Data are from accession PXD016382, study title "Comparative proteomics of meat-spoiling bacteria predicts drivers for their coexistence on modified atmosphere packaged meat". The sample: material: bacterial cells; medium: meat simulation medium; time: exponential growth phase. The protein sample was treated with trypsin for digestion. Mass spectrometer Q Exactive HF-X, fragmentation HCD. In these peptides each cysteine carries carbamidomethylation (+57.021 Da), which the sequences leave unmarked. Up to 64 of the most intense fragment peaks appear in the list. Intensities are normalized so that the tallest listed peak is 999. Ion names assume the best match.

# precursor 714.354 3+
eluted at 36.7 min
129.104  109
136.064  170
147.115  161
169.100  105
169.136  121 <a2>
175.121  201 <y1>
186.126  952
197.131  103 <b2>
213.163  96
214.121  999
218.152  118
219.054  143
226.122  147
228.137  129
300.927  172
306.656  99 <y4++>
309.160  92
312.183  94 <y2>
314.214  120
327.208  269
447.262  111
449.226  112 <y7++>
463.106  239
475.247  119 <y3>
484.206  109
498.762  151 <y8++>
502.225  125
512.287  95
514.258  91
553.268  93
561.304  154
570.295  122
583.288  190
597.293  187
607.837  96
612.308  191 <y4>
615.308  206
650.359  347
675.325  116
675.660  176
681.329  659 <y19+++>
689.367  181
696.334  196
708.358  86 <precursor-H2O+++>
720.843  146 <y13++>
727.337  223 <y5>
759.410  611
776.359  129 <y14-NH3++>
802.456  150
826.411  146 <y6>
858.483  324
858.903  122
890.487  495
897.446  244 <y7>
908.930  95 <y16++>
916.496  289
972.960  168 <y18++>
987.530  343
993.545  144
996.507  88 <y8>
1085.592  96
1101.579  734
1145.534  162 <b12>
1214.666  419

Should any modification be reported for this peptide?
No reportable modification.

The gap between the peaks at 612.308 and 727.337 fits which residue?
The residue matching the gap of 115.029 is aspartate (D), residue mass 115.027.

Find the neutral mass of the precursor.
In daltons, 2140.040, from (m/z − 1.00728) × 3.

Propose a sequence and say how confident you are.
  VPGATFQGTNGDVAVDHYHR | high, 99%
Likely also present: AAAENIVPNTTGAAK, charge 2, m/z 714.39; its peaks: y1 147.115, b3 214.121, y2 218.152, y5 447.262, b6 570.295, y8 759.410, y9 858.483